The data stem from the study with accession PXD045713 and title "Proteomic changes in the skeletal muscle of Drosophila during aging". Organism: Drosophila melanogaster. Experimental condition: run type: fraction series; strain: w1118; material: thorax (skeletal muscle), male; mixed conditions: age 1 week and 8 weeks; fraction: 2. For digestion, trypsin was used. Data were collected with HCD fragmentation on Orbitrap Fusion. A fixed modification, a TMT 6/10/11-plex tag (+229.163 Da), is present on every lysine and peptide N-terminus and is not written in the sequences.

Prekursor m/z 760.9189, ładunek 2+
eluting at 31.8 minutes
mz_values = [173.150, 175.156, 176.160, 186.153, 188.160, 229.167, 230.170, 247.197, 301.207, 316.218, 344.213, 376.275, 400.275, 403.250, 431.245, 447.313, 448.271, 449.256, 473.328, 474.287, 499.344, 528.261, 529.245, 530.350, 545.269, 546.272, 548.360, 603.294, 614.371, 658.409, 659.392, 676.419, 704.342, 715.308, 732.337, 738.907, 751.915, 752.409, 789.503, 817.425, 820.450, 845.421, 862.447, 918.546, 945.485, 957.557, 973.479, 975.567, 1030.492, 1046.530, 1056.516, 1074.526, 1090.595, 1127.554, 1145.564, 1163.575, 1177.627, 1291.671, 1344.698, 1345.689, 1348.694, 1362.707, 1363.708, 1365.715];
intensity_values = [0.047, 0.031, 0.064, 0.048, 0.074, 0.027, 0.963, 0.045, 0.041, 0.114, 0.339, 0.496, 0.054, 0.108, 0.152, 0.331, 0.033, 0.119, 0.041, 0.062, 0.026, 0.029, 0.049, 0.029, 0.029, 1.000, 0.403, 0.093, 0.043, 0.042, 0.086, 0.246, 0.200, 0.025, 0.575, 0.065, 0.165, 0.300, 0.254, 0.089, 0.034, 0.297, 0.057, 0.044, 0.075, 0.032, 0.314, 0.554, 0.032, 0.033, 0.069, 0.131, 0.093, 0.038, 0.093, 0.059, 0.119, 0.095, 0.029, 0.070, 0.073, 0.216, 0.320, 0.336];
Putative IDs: {"NSDGELQTAK": "99%"}
Formula: C58[13C]8H111N15[15N]2O23; Calculated monoisotopic mass: 1519.8248 Da; Precursor mass error: -1.0 ppm; Measured neutral mass: 1519.823 Da; Order taken from the database: none
Labelled peaks: intact tag 230.170, a1 316.218, b1 344.213, y1 376.275, a2 403.250, b2 431.245, y2 447.313, b3-18 528.261, b3-17 529.245, y3-18 530.350, b3 546.272, y3 548.360, b4 603.294, y4-18 658.409, y4-17 659.392, y4 676.419, a5 704.342, b5-17 715.308, b5 732.337, parent-18(2+) 751.915, parent-17(2+) 752.409, y5 789.503, a6 817.425, b6 845.421, y6 918.546, a7 945.485, y7-18 957.557, b7 973.479, y7 975.567, a8 1046.530, b8-18 1056.516, b8 1074.526, y8 1090.595, b9-18 1127.554, b9 1145.564, y9 1177.627